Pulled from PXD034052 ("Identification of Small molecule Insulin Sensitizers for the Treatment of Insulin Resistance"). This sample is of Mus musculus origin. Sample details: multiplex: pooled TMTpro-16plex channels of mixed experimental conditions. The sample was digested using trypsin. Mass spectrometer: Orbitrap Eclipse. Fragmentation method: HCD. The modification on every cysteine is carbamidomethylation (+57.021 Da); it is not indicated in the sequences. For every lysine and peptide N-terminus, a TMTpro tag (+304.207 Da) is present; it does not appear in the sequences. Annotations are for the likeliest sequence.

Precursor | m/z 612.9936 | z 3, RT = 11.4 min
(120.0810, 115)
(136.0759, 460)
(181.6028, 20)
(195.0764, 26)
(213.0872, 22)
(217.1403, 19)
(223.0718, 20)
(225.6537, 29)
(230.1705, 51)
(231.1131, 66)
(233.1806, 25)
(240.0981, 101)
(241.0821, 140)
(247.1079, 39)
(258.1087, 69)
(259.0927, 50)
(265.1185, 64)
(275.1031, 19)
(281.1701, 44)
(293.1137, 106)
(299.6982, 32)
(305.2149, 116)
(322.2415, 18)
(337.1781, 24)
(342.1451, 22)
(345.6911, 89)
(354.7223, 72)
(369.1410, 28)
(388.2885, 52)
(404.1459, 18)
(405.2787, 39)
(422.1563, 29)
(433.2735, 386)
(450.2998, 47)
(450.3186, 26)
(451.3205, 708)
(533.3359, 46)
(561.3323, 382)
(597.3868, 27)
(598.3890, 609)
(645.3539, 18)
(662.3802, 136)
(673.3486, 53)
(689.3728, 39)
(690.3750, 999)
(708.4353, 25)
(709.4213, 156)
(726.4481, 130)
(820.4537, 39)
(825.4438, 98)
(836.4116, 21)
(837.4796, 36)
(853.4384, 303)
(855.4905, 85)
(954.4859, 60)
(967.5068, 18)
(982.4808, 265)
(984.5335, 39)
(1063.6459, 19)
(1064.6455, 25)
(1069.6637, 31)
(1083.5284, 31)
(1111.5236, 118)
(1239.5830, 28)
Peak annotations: 690.3750 -> b3; 451.3205 -> y1; 598.3890 -> y2; 136.0759 -> Y immonium; 433.2735 -> b1; 561.3323 -> b2; 853.4384 -> b4; 982.4808 -> b5; 709.4213 -> y3-NH3; 241.0821 -> internal EE-H2O; 662.3802 -> a3; 726.4481 -> y3; 1111.5236 -> b6; 305.2149 -> tag ion; 120.0810 -> F immonium; 293.1137 -> internal EY; 240.0981 -> internal QE-H2O; 825.4438 -> a4; 855.4905 -> y4; 258.1087 -> internal QE; 265.1185 -> internal EY-CO; 954.4859 -> a5; 673.3486 -> b3-NH3; 259.0927 -> internal EE; 533.3359 -> a2; 984.5335 -> y5; 405.2787 -> a1; 837.4796 -> y4-H2O; 299.6982 -> y2(2+); 1083.5284 -> a6; 422.1563 -> internal EYE; 1239.5830 -> b7; 708.4353 -> y3-H2O; 836.4116 -> b4-NH3; 275.1031 -> internal EY-H2O; 404.1459 -> internal EYE-H2O; 967.5068 -> y5-NH3
Putative IDs:
1. QQEYEEQFK [firm]
Modifications: only the fixed ones
Calculated mass: 1835.9551 Da
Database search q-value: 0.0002
Protein match: PSME3-interacting protein (Psme3ip1, Q91WE2)
Residues: 66-74
Organism: Mus musculus
Neutral mass: 1835.959 Da
Residues the ladder does not order: none